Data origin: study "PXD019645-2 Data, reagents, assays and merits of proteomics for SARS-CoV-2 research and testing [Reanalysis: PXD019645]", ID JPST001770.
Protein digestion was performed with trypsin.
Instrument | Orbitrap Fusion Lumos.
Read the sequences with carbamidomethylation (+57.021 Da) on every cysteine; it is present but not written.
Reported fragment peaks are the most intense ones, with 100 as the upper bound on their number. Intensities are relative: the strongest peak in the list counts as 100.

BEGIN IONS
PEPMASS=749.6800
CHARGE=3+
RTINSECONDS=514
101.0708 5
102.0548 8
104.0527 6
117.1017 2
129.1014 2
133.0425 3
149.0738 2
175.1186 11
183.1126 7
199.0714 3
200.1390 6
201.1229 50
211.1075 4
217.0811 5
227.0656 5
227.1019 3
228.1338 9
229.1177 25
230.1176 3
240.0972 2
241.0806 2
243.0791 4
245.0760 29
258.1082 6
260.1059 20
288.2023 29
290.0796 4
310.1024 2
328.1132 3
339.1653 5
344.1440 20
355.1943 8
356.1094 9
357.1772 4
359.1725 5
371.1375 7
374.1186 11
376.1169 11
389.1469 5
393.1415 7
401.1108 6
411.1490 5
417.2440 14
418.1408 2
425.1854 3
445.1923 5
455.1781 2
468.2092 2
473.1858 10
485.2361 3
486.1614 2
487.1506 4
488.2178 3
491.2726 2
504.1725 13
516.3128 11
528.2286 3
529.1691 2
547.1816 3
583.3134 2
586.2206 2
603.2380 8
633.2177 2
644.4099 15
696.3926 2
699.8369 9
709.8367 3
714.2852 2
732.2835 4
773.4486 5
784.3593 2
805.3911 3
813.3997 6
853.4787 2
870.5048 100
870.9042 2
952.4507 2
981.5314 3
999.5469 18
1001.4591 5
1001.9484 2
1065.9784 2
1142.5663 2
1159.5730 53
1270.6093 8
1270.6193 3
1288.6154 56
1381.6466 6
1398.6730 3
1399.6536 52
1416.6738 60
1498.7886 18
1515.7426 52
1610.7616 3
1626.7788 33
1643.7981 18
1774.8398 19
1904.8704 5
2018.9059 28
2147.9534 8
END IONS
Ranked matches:
- VEDEMQVQECEPEKVEIR, probability 99%
Formula: C92H151N25O36S2 | Theoretical neutral mass: 2246.0195 Da | Bond coverage: 17 of 17 | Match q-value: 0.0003 | Order not fixed by the main ion series: none
Fragment annotation:
101.0708	immonium Q
102.0548	immonium E
104.0527	immonium M
133.0425	immonium C(cam)
175.1186	y1+
200.1390	int QV-CO
201.1229	a2+
211.1075	b2-H2O+
217.0811	int ED-CO
227.0656	int ED-H2O
227.1019	int EP
228.1338	int QV
229.1177	b2+
240.0972	int QE-H2O
245.0760	int ED
258.1082	int QE
260.1059	int MQ
288.2023	y2+
290.0796	int EC
339.1653	int VQE-H2O
344.1440	b3+
355.1943	int PEK
356.1094	int EDE-H2O
357.1772	int VQE
359.1725	int MQV
371.1375	int EMQ-H2O
374.1186	int EDE
376.1169	int DEM
389.1469	int EMQ
417.2440	y3+
418.1408	int QEC
445.1923	a4+
455.1781	b4-H2O+
473.1858	b4+
485.2361	int QVQE
488.2178	int EMQV
491.2726	y8-H2O++
504.1725	int DEMQ
516.3128	y4+
547.1816	int QECE
586.2206	b5-H2O+
644.4099	y5+
696.3926	int PEKVEI
699.8369	y11-H2O++
732.2835	b6+
773.4486	y6+
813.3997	y13-H2O++
853.4787	y7-NH3+
870.5048	y7+
952.4507	y15++
981.5314	y8-H2O+
999.5469	y8+
1159.5730	y9+
1270.6093	y10-H2O+
1288.6154	y10+
1398.6730	y11-H2O+
1399.6536	y11-NH3+
1416.6738	y11+
1515.7426	y12+
1626.7788	y13-NH3+
1643.7981	y13+
1774.8398	y14+
2018.9059	y16+
2147.9534	y17+